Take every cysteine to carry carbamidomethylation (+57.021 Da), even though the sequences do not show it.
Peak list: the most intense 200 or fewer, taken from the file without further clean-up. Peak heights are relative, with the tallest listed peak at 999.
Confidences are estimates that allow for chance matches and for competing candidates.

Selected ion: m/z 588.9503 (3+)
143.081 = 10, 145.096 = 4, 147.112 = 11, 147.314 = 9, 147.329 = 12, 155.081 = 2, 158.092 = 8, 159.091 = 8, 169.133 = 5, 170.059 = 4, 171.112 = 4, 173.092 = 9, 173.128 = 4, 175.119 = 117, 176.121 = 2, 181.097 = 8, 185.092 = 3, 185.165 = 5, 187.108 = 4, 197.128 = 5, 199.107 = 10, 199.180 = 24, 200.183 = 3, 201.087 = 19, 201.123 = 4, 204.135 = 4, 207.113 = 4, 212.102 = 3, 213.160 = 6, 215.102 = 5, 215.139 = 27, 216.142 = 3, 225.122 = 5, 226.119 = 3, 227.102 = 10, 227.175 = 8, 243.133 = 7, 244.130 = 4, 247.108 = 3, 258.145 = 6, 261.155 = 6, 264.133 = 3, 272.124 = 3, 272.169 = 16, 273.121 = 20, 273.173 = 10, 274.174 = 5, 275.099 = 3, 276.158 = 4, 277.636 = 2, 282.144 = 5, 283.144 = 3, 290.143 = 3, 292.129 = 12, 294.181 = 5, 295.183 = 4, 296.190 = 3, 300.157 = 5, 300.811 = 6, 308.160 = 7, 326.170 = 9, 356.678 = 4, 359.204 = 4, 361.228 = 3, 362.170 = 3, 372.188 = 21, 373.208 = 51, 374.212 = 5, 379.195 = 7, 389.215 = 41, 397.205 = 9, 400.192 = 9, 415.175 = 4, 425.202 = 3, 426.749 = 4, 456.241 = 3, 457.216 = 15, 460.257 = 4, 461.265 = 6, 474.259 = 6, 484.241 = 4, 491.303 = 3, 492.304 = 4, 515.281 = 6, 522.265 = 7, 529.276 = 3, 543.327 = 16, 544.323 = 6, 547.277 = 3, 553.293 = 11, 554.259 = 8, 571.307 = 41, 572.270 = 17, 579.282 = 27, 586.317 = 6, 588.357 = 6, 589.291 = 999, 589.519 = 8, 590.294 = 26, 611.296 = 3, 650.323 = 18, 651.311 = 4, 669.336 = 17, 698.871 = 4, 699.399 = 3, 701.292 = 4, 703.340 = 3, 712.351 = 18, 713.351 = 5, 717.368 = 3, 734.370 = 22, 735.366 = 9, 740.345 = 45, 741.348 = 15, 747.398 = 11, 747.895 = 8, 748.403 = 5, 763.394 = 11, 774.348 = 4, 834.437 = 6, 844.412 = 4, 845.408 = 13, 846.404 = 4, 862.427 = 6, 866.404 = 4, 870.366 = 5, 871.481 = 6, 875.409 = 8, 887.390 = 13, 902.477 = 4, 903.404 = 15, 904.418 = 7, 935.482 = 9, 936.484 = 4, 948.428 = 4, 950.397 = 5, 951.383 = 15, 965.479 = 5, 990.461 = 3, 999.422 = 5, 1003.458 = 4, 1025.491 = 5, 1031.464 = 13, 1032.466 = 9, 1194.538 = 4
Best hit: ARGDGPWYQYPTPEK
ID confidence: 99%
Next best: n/a
PTMs: none
Molecular formula: C81H113N21O24
Calculated mass: 1763.8267 Da
Intensity explained: 17%
Bonds covered: 11 of 14
Organism: Rattus norvegicus
Observed mass: 1763.829 Da
Order not shown by the fragments: A1-D4
Fragment assignments:
  147.112 y1
  159.091 imm W
  187.108 y3²⁺
  258.145 y2-H2O
  276.158 y2
  277.636 b6²⁺
  362.170 YPT internal
  373.208 y3
  374.212 y3+i
  400.192 b4
  425.202 PTPE internal
  456.241 y4-H2O
  457.216 b5
  474.259 y4
  553.293 y5-H2O
  554.259 b6
  571.307 y5
  712.351 a7
  713.351 a7+i
  734.370 y6
  735.366 y6+i
  740.345 b7
  741.348 b7+i
  844.412 y7-H2O
  845.408 y7-NH3
  846.404 y7-NH3+i
  862.427 y7
  875.409 a8
  903.404 b8
  1025.491 y8
  1031.464 b9
  1032.466 b9+i
  1194.538 b10

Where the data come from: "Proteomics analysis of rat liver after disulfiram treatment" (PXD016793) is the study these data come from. Sampled organism(s): Rattus norvegicus. Liver homogenized in sodium deoxycholate buffer, reduced/alkylated (TCEP, chloroacetamide), trypsin digested, SDB-RPS StageTip cleanup; nanoLC C18 120 min gradient, Q Exactive HF-X DDA top20 HCD positive mode; MaxQuant LFQ. Conditions of this sample: strain: Sprague-Dawley; material: liver; treatment: disulfiram; dose: 100 mg/kg body weight; medium: standard diet; time: 12 weeks. Peptides were generated by digestion with trypsin. The peptide ions were fragmented by HCD.